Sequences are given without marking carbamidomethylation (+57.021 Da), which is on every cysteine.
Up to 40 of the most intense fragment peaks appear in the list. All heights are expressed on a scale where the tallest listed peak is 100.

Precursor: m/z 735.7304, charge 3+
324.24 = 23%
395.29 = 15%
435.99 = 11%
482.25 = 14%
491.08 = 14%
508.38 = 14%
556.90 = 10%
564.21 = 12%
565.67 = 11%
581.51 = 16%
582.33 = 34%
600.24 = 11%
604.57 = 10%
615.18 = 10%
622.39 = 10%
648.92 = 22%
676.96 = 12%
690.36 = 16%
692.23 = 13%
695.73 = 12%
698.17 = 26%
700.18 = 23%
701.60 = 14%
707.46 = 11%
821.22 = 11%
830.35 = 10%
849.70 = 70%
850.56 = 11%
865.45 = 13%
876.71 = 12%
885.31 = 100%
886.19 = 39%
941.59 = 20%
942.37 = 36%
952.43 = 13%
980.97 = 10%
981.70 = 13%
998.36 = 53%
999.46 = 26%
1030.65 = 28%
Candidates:
* IPLIAGGVNAGEDQFQIVHAR | confident, 99%
Formula: C98H157N29O29 | Share of listed intensity explained: 45% | Bond coverage: 10 of 20 | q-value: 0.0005 | Order not fixed by the main ion series: P2-L3, V8-D13, F15-I17, V18-H19, A20-R21
Ions assigned: b3 (324.24); y7²⁺ (435.99); y4 (482.25); b5 (508.38); b13²⁺ (604.57); b7 (622.39); y20³⁺ (698.17); y15²⁺ (821.22); y16²⁺ (849.70); y17²⁺ (885.31); y18²⁺ (941.59); b19²⁺ (980.97); y8 or y19²⁺ (998.36)

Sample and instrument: Origin (species): Trypanosoma cruzi Dm28c. Sample conditions: strain: Dm28c; treatment: pull-down bait TceIF4AIII. Protease: trypsin. The experiment used LTQ Orbitrap XL ETD as its mass spectrometer. Fragment m/z values are accurate only to about 0.5.